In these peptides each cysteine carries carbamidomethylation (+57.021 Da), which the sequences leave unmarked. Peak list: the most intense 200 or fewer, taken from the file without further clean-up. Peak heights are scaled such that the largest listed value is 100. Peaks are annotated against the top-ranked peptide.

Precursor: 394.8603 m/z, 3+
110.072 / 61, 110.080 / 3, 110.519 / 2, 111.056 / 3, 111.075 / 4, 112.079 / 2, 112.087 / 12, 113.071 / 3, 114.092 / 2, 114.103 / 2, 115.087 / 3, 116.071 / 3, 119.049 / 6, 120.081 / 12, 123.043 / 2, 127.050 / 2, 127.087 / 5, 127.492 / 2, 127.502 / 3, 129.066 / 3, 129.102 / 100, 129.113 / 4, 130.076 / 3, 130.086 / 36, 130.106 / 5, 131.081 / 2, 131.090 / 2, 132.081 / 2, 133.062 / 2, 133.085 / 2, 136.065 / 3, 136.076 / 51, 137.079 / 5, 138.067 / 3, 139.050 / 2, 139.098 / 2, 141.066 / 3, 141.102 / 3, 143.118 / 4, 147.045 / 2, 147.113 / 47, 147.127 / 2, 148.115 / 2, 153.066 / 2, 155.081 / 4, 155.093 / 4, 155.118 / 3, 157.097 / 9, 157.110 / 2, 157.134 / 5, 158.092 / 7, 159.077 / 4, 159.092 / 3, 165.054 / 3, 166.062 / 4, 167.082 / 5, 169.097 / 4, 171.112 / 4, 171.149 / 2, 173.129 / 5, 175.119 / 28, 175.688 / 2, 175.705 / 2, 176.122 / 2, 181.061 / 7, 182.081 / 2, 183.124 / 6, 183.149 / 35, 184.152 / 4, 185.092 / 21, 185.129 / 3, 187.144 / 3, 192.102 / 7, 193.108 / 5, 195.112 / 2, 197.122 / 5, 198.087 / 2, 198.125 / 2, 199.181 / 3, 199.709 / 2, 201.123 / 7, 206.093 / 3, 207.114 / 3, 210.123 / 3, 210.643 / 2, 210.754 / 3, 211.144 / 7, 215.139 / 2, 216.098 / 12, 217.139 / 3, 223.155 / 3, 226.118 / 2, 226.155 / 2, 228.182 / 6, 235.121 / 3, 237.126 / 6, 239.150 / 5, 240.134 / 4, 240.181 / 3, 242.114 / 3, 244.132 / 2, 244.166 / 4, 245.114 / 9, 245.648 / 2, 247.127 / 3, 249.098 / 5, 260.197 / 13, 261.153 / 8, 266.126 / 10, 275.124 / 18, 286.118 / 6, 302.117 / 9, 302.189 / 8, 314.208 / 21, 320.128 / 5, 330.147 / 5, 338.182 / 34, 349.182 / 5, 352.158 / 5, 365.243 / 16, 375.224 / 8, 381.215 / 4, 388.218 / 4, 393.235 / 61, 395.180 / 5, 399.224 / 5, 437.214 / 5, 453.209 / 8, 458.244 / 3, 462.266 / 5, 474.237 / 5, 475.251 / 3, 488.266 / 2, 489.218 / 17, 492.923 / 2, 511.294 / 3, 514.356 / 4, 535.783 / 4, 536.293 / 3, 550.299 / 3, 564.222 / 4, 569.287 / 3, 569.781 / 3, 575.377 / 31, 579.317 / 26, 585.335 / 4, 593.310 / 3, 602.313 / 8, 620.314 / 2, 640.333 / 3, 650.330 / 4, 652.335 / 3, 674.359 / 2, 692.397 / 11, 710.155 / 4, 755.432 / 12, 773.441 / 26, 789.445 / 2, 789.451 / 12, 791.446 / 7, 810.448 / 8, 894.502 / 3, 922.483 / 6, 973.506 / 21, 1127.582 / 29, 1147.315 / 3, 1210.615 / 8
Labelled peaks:
immonium H 110.072
immonium R-NH3 112.087
immonium R 129.113
immonium Y 136.076
immonium Y M+1 137.079
b2^2+ 138.067
y1-H2O 157.110
y1-NH3 158.092
y1 175.119
y1 M+1 176.122
b4^2+ 245.114
a2 247.127
b2 275.124
y2 338.182
int HVD 352.158
y3 453.209
b4 489.218
Peptide matches:
1. HHVDLQDYR, probability 98%
Modifications: none
Formula: C51H75N17O16
Matched intensity: 21%
Backbone bonds with an ion: 5 of 8
Protein: Protein kintoun (Dnaaf2, Q8BPI1)
Position in protein: 265-273
Taxon: Mus musculus
Precursor neutral mass: 1181.559 Da
Order not shown by the fragments: V3-D4, L5-Q6

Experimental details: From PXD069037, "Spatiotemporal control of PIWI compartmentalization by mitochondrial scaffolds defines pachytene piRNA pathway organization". Sampled organism(s): Mus musculus. The sample: material: testis; genotype: wild type; time: adult; extract: immunoprecipitate. Digestion was done with trypsin. Which instrument? Q Exactive. The software merged each recognised isotope cluster into one peak at charge 1.